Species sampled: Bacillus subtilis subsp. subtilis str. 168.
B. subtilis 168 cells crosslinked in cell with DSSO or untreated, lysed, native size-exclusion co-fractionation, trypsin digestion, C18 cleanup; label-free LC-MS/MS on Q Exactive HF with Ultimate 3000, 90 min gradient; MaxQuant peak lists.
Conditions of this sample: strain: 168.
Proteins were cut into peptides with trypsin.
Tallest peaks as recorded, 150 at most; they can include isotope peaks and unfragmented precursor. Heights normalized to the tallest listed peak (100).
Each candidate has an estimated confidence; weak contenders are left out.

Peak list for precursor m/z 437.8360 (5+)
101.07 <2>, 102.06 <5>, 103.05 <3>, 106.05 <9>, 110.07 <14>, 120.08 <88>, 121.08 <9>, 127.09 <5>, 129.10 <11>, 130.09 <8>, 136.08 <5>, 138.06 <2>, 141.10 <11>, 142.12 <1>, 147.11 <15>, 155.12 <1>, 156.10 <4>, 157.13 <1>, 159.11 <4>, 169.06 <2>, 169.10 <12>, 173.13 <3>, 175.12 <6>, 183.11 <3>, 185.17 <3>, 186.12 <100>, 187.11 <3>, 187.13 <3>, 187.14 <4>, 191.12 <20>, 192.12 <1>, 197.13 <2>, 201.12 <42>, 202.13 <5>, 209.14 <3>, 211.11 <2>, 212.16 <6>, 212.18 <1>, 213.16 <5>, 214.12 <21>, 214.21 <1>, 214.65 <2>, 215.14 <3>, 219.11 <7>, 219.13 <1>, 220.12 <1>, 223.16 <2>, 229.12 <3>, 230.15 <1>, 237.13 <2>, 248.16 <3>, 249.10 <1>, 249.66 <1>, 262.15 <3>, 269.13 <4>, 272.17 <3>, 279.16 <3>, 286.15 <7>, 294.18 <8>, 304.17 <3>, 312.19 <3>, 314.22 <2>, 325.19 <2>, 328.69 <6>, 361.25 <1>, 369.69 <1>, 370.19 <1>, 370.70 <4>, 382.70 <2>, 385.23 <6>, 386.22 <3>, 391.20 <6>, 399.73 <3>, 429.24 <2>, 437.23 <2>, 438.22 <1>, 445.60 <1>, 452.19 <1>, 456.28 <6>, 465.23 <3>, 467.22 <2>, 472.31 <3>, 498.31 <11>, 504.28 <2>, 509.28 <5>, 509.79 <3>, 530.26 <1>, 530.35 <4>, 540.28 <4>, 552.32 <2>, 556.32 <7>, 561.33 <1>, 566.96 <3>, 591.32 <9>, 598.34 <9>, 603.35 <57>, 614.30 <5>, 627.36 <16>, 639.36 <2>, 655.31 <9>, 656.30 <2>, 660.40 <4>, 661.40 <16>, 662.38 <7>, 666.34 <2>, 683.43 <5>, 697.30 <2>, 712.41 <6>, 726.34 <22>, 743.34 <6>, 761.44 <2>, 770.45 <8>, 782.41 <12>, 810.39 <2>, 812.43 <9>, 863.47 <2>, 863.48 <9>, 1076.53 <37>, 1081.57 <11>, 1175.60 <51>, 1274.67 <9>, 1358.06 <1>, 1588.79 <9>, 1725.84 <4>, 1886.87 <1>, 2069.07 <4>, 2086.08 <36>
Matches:
- VFRPQRFEDVVGQEHITK (secure)
Monoisotopic mass: 2184.1440 Da
Precursor error: -0.2 ppm
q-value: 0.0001
Residues the ladder does not order: F2-D9, G12-Q13
Interpreted peaks:
Imm-Q	101.07
Imm-E	102.06
Imm-H	110.07
Imm-F	120.08
Imm-F isotope	121.08
y1-H2O	129.10
y1-NH3	130.09
y1	147.11
y2-H2O	230.15
y2	248.16
y4++	249.66
y3	361.25
y6-NH3++	369.69
b3-H2O	385.23
b3-NH3	386.22
GQEH internal	452.19
y4	498.31
y5	627.36
y7	812.43
b9	1175.60
b10	1274.67
y17-NH3	2069.07
y17	2086.08